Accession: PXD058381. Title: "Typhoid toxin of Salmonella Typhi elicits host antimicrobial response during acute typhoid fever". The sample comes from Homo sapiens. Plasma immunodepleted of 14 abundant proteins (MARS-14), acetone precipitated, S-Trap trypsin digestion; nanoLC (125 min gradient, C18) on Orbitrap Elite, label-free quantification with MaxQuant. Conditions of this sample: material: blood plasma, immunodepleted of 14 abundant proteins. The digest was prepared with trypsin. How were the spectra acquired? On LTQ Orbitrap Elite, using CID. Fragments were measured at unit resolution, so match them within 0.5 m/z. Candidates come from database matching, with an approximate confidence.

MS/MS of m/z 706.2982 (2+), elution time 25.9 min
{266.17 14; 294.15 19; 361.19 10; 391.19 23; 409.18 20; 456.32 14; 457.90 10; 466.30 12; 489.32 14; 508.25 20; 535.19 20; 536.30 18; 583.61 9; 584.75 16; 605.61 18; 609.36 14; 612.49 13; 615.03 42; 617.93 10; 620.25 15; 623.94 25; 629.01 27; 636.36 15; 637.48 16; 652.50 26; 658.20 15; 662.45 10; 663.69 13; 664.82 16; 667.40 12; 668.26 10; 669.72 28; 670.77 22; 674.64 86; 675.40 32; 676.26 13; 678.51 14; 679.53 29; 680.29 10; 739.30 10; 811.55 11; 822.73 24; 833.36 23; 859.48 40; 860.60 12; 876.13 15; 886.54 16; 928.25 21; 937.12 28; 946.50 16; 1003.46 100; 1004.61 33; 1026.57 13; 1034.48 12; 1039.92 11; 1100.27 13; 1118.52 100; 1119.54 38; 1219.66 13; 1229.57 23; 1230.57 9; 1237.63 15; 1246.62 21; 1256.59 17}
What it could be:
  (fo)-HQDGSYSTFGER (prob. 85%)
  other (prob. 15%)
Chemical formula: C59H82N18O23 | Theoretical neutral mass: 1410.5800 Da | Matched intensity: 46% | Bond coverage: 9 of 11 | Measured neutral mass: 1410.582 Da | Residues the ladder does not order: Y6-S7, G10-E11
Fragment annotation: [(266.17, "a2"), (294.15, "b2"), (361.19, "y3"), (391.19, "b3-H2O"), (409.18, "b3"), (466.30, "b4"), (508.25, "y4"), (535.19, "b5-H2O"), (609.36, "y5"), (615.03, "y11-H2O^2"), (623.94, "y11^2"), (859.48, "y7"), (860.60, "y7 iso1"), (946.50, "y8"), (1003.46, "y9"), (1004.61, "y9 iso1"), (1034.48, "b9-NH3"), (1118.52, "y10"), (1119.54, "y10 iso1"), (1229.57, "y11-NH3"), (1230.57, "y11-NH3 iso1"), (1237.63, "b11"), (1246.62, "y11")]